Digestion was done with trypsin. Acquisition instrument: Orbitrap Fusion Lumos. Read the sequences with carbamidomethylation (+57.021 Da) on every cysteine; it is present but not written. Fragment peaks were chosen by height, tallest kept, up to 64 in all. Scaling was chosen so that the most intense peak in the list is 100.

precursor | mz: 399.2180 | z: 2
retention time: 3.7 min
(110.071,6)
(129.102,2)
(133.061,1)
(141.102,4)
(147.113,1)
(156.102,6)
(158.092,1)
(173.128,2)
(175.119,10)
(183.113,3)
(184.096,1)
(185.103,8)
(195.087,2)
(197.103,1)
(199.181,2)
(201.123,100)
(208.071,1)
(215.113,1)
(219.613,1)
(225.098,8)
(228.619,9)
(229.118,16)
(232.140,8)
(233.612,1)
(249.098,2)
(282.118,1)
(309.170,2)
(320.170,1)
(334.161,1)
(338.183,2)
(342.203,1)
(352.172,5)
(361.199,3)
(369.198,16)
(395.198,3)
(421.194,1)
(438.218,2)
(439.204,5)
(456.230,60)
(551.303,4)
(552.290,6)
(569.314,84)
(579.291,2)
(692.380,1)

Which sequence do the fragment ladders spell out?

The precursor at m/z 399.2180 with charge 2+ has a neutral mass of 796.421 Da.

Starting from water plus a proton (19.018), the y series reads from the C-terminus:
y1 175.119: +156.101 = R
y2 232.140: +57.021 = G
y3 369.198: +137.058 = H
y4 456.230: +87.032 = S
y5 569.314: +113.084 = L/I
MH+ exceeds the last y ion by 228.11, corresponding to tentatively D + L/I, or E + V, order unknown

Start at 1.007 (a proton) and follow the b series from the N-terminus:
b2 229.118: +228.111 = tentatively D + L/I, or E + V, or M + P, order unknown
b3 342.203: +113.085 = L/I

Partial sequence: (228.111 Da)LSHGR. Each L may be isoleucine.

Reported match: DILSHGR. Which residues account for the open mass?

228.111 Da is DI, whose residues add up to 228.111.
The peptide's calculated mass is 796.419 Da.

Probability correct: 99%
Peak labels:
110.071	H immonium
158.092	y1-17
175.119	y1
195.087	internal HG
197.103	internal SH-28
201.123	a2
215.113	y2-17
219.613	y4-18^2+
225.098	internal SH
228.619	y4^2+
229.118	b2
232.140	y2
282.118	internal SHG
320.170	internal LSH-18
338.183	internal LSH
342.203	b3
352.172	y3-17
369.198	y3
438.218	y4-18
439.204	y4-17
456.230	y4
551.303	y5-18
552.290	y5-17
569.314	y5